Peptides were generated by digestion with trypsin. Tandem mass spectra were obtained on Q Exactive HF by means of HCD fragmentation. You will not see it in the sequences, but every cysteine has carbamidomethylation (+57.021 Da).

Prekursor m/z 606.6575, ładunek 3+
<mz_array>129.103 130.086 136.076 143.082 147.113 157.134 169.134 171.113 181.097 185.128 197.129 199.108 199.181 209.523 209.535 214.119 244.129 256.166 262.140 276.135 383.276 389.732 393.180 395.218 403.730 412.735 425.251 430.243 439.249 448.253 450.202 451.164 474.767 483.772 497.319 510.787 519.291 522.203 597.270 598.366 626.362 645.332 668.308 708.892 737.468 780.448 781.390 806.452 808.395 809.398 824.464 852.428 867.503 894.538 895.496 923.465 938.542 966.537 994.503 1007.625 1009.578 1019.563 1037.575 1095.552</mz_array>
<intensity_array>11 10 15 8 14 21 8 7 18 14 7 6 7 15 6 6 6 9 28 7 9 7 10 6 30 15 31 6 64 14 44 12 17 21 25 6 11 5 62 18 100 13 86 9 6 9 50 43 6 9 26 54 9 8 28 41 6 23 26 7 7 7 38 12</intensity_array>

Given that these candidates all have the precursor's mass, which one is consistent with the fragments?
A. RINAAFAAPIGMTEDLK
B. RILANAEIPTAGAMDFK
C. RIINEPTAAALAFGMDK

Option C: RIINEPTAAALAFGMDK.

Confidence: 0.99
Assignments:
* 129.103 = y1-H2O
* 130.086 = y1-NH3
* 143.082 = AA internal
* 147.113 = y1
* 157.134 = AL-CO internal
* 171.113 = PT-CO internal
* 181.097 = PT-H2O internal
* 185.128 = AL internal
* 199.108 = PT internal
* 214.119 = AAA internal
* 244.129 = y2-H2O
* 256.166 = AAL internal
* 262.140 = y2
* 276.135 = AFG internal
* 383.276 = b3
* 393.180 = y3
* 403.730 = b7-H2O²⁺
* 412.735 = b7²⁺
* 439.249 = b8-H2O²⁺
* 448.253 = b8²⁺
* 450.202 = y4
* 451.164 = FGMD internal
* 474.767 = b9-H2O²⁺
* 483.772 = b9²⁺
* 497.319 = b4
* 519.291 = b10²⁺
* 597.270 = y5
* 598.366 = a5
* 626.362 = b5
* 668.308 = y6
* 781.390 = y7
* 806.452 = b7-H2O
* 824.464 = b7
* 852.428 = y8
* 867.503 = a8
* 895.496 = b8
* 923.465 = y9
* 938.542 = a9
* 966.537 = b9
* 994.503 = y10
* 1009.578 = a10
* 1019.563 = b10-H2O
* 1037.575 = b10
* 1095.552 = y11